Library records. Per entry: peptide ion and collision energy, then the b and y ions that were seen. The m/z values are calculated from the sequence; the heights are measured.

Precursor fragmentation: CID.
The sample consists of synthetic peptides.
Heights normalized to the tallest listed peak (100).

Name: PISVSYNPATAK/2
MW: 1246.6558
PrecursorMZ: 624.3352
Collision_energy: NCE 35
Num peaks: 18
211.144 13 b2
298.176 10 b3
319.198 2 y3
397.245 6 b4
484.277 5 b5
487.287 10 y5
575.809 1 y11^2
601.330 12 y6
647.340 1 b6
761.383 2 b7
764.394 25 y7
851.426 62 y8
929.473 2 b9
950.494 17 y9
1030.520 1 b10
1037.526 100 y10
1101.557 1 b11
1150.610 4 y11

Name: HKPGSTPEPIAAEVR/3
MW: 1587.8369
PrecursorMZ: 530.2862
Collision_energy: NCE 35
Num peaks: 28
175.119 2 y1
266.161 8 b2
273.156 1 y5^2
274.187 24 y2
304.661 1 b6^2
353.188 3 b7^2
378.224 76 y7^2
403.230 11 y3
417.709 80 b8^2
420.235 1 b4
466.235 14 b9^2
474.267 21 y4
491.272 35 y9^2
507.267 3 b5
522.777 17 b10^2
541.796 2 y10^2
545.304 54 y5
558.296 12 b11^2
593.814 6 b12^2
608.315 27 b6
658.388 42 y6
662.349 28 y13^2
707.870 4 b14^2
726.396 2 y14^2
755.441 100 y7
834.410 41 b8
884.484 5 y8
981.536 7 y9

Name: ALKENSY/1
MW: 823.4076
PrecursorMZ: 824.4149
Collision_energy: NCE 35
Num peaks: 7
269.113 3 y2
383.156 10 y3
442.266 27 b4
512.199 5 y4
556.309 92 b5
643.341 100 b6
753.378 3 y6

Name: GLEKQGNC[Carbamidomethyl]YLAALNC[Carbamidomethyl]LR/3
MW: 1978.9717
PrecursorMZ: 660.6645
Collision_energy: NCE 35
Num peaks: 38
278.658 4 b5^2
288.203 6 y2
300.155 4 b3
338.184 4 y5^2
364.190 2 b7^2
373.703 4 y6^2
409.221 13 y7^2
428.250 9 b4
444.206 1 b8^2
448.234 26 y3
465.763 8 y8^2
525.737 13 b9^2
547.295 2 y9^2
556.309 3 b5
562.277 100 y4
582.279 49 b10^2
613.330 1 b6
617.798 42 b11^2
627.310 6 y10^2
653.316 19 b12^2
675.361 79 y5
709.858 88 b13^2
712.842 2 y12^2
727.373 2 b7
746.398 76 y6
766.880 24 b14^2
776.872 3 y13^2
817.435 71 y7
840.919 4 y14^2
846.895 17 b15^2
887.404 2 b8
903.437 47 b16^2
905.440 2 y15^2
930.519 13 y8
1050.467 8 b9
1163.551 8 b10
1234.589 3 b11
1305.626 2 b12

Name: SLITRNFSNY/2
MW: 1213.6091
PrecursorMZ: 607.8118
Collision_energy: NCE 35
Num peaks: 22
182.081 8 y1
201.123 12 b2
296.124 21 y2
314.207 10 b3
383.156 25 y3
415.255 5 b4
416.737 2 b7^2
451.212 6 y7^2
460.253 5 b8^2
507.754 100 y8^2
517.275 44 b9^2
530.225 8 y4
564.296 1 y9^2
571.356 20 b5
644.267 9 y5
685.399 14 b6
800.369 15 y6
832.468 66 b7
901.416 55 y7
919.500 49 b8
1014.500 31 y8
1033.542 21 b9